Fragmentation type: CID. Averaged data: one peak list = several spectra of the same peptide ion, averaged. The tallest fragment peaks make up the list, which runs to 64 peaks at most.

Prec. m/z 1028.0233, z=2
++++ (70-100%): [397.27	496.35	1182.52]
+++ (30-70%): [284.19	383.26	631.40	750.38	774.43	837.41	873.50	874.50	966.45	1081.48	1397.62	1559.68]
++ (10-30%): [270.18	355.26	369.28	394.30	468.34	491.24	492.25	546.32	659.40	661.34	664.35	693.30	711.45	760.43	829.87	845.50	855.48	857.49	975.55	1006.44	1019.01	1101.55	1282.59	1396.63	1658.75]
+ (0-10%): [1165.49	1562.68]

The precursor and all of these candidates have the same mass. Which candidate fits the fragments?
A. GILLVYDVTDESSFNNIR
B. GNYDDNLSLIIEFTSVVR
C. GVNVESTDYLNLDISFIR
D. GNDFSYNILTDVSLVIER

A.

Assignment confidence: 99%
Annotation: y10 1182.52, b4 397.27, b5 496.35, b7 774.43, y9 1081.48, y6 750.38, a6 631.40, y8 966.45, b8 13C 874.50, b3 284.19, y7 837.41, y12 13C 1397.62, b8 873.50, y13 1559.68, b6 659.40, y12 1396.63, y14++ 829.87, a5 468.34, b8-H2O 855.48, a4 369.28, prec-H2O++ 1019.01, internal LVYD 491.24, a8 845.50, y14 1658.75, y10-NH3 1165.49